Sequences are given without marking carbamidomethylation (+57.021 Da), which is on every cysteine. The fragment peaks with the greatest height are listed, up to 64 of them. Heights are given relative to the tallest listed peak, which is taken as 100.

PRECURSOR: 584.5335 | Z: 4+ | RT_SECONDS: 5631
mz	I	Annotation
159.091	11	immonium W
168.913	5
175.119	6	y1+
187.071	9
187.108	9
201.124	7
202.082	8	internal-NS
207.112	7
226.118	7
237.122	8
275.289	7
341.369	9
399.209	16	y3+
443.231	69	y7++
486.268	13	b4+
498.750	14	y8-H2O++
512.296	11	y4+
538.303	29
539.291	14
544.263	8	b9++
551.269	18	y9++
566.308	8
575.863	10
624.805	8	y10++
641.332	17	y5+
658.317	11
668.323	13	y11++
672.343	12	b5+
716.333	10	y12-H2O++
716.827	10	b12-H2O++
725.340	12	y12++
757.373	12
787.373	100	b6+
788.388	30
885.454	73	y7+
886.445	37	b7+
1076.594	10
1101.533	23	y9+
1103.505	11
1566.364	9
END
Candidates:
  RLDTWDVNSFSEPFEIHSR - confident, 99%
Mods: none
Molecular formula: C104H151N29O33
Calculated mass: 2334.1029 Da
Error: +0.8 ppm
Explained intensity: 70%
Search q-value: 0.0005
Order taken from the database: R1-T4, S11-E12, P13-F14, H17-S18

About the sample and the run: Source species: Arabidopsis thaliana. Digestion protease: trypsin.